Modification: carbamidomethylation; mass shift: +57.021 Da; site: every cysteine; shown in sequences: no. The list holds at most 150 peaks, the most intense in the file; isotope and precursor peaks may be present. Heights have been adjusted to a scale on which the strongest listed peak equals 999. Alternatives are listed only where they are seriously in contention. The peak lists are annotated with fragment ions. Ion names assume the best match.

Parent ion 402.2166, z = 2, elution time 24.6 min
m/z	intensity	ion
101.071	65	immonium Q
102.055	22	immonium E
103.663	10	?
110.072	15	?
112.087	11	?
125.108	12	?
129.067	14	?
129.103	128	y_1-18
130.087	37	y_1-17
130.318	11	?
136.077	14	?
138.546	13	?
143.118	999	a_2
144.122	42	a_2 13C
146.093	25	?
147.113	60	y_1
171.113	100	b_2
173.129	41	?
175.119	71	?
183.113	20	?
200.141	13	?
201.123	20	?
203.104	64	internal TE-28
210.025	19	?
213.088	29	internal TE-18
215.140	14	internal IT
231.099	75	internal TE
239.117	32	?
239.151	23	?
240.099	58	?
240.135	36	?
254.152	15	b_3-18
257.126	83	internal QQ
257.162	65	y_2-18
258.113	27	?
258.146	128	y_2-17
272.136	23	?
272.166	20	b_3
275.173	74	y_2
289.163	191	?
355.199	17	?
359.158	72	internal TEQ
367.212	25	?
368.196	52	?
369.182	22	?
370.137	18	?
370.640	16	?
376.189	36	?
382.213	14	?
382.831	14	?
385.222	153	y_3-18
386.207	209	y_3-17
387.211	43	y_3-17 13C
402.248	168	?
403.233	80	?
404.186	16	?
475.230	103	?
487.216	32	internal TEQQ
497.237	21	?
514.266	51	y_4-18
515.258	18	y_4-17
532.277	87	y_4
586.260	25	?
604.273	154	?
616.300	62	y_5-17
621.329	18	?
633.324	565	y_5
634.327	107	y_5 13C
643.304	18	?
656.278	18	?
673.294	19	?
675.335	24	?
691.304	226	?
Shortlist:
  GITEQQK	80%
  something unlisted	20%

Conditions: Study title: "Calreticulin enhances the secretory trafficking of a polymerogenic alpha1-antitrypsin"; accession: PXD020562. Species of origin: Homo sapiens. Sample conditions: strain: Huh7.5; material: hepatoma cells; treatment: transfected with eYFP-ATZ; extract: GFP-Trap pull-down of eYFP-ATZ. Peptides were produced with trypsin as the protease. MS2 fragmentation method: HCD.